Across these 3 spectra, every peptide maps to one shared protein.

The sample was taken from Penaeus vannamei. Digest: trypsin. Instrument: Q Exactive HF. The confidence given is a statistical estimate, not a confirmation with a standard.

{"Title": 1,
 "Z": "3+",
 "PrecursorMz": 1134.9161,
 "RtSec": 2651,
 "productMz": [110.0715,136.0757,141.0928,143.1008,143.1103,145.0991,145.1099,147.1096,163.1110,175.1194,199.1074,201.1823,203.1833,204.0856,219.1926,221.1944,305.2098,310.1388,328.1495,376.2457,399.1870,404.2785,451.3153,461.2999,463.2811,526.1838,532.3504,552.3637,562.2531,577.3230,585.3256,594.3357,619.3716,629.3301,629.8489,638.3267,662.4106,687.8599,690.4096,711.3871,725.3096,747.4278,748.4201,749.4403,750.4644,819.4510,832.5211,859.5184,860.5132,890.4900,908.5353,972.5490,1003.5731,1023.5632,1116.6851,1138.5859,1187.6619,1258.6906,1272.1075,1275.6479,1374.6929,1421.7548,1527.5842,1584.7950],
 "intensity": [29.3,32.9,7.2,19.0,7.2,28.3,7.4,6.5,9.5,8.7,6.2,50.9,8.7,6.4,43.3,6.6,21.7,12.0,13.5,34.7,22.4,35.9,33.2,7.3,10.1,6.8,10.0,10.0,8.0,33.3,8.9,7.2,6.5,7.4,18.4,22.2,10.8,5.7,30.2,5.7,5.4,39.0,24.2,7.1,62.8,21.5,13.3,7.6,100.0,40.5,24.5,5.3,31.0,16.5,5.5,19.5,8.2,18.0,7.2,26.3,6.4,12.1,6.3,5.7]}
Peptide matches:
- [iTRAQ8plex]-ASNIGLPTEAYYSVEEVHDDGTPTTK[iTRAQ8plex] (99%)
Peak identities: immonium H (110.0715), immonium Y (136.0757), internal PT (199.1074), whole tag (305.2098), internal PTE-H2O (310.1388), internal PTE (328.1495), b1 (376.2457), internal PTEA (399.1870), y1 (451.3153), b2 (463.2811), y2 (552.3637), internal PTEAY (562.2531), b3 (577.3230), y9++ (638.3267), a4 (662.4106), y10++ (687.8599), b4 (690.4096), internal PTEAYY (725.3096), b5 (747.4278), y4 (750.4644), a6 (832.5211), b6 (860.5132), y6 (908.5353), y7 (1023.5632), y8 (1138.5859), b9 (1187.6619), b10 (1258.6906), y20++ (1272.1075), y9 (1275.6479), b11 (1421.7548)

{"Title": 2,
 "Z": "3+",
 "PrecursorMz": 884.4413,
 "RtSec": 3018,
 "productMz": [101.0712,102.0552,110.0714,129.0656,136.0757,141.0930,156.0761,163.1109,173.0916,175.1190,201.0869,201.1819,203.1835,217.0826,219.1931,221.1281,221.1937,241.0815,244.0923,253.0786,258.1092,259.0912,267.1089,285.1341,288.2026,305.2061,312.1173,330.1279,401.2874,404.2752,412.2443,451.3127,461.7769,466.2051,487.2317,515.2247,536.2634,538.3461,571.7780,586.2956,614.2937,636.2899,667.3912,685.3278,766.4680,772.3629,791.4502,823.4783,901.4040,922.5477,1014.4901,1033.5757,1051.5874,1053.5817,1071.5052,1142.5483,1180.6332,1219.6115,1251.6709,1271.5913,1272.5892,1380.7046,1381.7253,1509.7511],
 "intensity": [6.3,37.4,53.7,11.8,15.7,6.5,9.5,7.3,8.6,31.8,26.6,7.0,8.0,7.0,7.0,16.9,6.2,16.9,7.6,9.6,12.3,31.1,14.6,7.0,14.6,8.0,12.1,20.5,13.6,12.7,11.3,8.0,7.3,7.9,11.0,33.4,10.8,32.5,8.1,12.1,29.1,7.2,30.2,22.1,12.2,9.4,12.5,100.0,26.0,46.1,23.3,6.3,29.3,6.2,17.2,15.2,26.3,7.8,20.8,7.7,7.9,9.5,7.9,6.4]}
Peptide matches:
- TFEHVASEIGAEEAEEVGVEHLLR (99%)
Peak identities: internal GA-CO (101.0712), immonium E (102.0552), immonium H (110.0714), internal GA (129.0656), internal AE-CO (173.0916), y1 (175.1190), internal AE (201.0869), internal SE (217.0826), a2 (221.1281), internal EE-H2O (241.0815), internal GAE (258.1092), internal EE (259.0912), internal EH (267.1089), y2 (288.2026), internal AEE-H2O (312.1173), internal AEE (330.1279), y3 (401.2874), y7++ (412.2443), y8++ (461.7769), a4 (487.2317), b4 (515.2247), b10++ (536.2634), y4 (538.3461), b11++ (571.7780), a5 (586.2956), b5 (614.2937), y5 (667.3912), b6 (685.3278), b7 (772.3629), y7 (823.4783), b8 (901.4040), y8 (922.5477), b9 (1014.4901), y9-H2O (1033.5757), y9 (1051.5874), b10 (1071.5052), b11 (1142.5483), y10 (1180.6332), y11 (1251.6709), b12 (1271.5913), b12 M+1 (1272.5892), y12 (1380.7046), y13 (1509.7511)

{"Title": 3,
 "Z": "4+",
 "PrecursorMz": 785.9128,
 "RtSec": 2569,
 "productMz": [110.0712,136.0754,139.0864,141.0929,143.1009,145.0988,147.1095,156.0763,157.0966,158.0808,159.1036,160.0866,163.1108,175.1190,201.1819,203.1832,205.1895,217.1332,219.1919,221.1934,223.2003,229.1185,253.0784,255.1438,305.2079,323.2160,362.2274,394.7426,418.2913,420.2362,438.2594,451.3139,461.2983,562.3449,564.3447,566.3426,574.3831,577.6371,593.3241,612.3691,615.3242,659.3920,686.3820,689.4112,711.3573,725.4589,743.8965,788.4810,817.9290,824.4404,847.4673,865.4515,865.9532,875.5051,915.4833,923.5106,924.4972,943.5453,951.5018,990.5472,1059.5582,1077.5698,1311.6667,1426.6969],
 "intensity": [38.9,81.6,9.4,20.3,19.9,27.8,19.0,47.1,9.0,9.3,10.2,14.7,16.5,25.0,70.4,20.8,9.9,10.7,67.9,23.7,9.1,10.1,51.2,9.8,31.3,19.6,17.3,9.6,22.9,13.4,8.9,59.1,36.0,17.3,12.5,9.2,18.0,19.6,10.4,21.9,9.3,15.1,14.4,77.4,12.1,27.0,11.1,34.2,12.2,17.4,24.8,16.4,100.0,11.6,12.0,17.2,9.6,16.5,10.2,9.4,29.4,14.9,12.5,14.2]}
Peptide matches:
- [iTRAQ8plex]-GVLDVSN[Deamidated]SYAVPFDEDEK[iTRAQ8plex]DK[iTRAQ8plex] (98%)
Peak identities: immonium Y (136.0754), b1 (362.2274), y1 (451.3139), b2 (461.2983), y4++ (564.3447), y2 (566.3426), b3 (574.3831), y9+++ (577.6371), y6++ (686.3820), b4 (689.4112), y7++ (743.8965), b5 (788.4810), y9++ (865.9532), b6 (875.5051), y10++ (915.4833), b7 (990.5472), b8-H2O (1059.5582), b8 (1077.5698), b10 (1311.6667)

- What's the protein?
  26S proteasome non-ATPase regulatory subunit 7 (C7M84_022601, A0A423U670).

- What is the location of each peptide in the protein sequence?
  GVLDVSNSYAVPFDEDEKDK (49-68), ASNIGLPTEAYYSVEEVHDDGTPTTK (131-156), TFEHVASEIGAEEAEEVGVEHLLR (157-180).

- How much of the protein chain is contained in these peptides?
  Together they cover 70 out of 295 residues (24%).